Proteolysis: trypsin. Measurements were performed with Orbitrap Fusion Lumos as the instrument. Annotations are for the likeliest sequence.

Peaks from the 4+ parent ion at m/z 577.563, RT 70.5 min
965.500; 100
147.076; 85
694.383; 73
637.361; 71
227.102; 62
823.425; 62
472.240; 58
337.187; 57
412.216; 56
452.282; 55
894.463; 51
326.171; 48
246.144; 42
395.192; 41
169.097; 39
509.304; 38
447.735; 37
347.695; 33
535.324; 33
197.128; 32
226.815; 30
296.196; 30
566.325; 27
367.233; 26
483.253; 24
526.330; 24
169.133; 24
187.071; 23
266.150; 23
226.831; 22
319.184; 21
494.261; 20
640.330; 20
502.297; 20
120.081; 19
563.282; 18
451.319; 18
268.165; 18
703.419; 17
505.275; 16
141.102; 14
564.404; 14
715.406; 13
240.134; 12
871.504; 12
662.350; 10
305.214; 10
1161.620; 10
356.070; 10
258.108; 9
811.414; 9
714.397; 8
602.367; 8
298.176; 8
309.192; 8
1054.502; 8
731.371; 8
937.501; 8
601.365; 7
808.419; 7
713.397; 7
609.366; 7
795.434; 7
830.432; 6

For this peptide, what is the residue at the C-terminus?
It is glutamine (Q).

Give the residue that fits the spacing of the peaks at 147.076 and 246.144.
Taking the difference yields 99.068, in agreement with valine (V), residue mass 99.068.

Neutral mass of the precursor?
2306.223 Da [(m/z − 1.00728) × 4].

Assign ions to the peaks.
147.076 → y1 +Q
246.144 → y2 +V
472.240 → y4 +PE
640.330 → y6 +PA
808.419 → y8 +PA
452.282 → b1 +[+304.2071]-F
509.304 → b2 +G
637.361 → b3 +Q
694.383 → b4 +G
823.425 → b5 +E
894.463 → b6 +A
965.500 → b7 +A
1161.620 → b9 +PV
609.366 → a3
795.434 → a5
937.501 → a7
141.102 → int. AP-28
169.097 → int. AP
169.133 → int. PV-28
187.071 → int. GE
197.128 → int. PV
227.102 → int. PE
240.134 → int. AAP
258.108 → int. GEA
266.150 → int. PAP
268.165 → int. APV
296.196 → int. PVV
326.171 → int. PEV
337.187 → int. APAP
367.233 → int. APVV
395.192 → int. PAPE
494.261 → int. PAPEV
505.275 → int. PAPAPA
535.324 → int. PVVAPA
563.282 → int. PAPAPE
120.081 → imm F
305.214 → intact tag

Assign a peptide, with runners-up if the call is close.
[+304.2071]-FGQGEAAPVVAPAPAPAPEVQ
Estimated confidence: 99%

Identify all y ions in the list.
y1, y2, y4, y6 and y8.

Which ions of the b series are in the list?
b1, b2, b3, b4, b5, b6, b7 and b9.

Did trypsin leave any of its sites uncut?
Missed cleavages: none.